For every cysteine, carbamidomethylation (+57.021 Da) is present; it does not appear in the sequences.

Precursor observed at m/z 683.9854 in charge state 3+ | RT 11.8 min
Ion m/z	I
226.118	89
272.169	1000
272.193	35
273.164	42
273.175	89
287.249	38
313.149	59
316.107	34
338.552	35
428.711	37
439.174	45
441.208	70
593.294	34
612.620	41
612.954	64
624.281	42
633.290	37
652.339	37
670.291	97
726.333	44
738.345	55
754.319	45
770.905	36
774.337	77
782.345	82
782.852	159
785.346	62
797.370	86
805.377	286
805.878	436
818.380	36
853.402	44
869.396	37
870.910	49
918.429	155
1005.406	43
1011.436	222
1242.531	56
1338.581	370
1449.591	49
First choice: SGAPQPTEPEAESRPEDPR
Confidence: 60%
Neutral mass: 2048.934 Da
Explained peaks: 272.17 y2, 428.71 y7++, 805.38 y14++, 869.40 y15++, 313.15 b4, 441.21 b5, 633.29 y11-NH3++, 226.12 internal GAP, 805.88 y14++ M+1

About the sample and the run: This one is from Mus musculus. Proteolytic enzyme: trypsin. Measurements were performed with timsTOF Pro 2 as the instrument.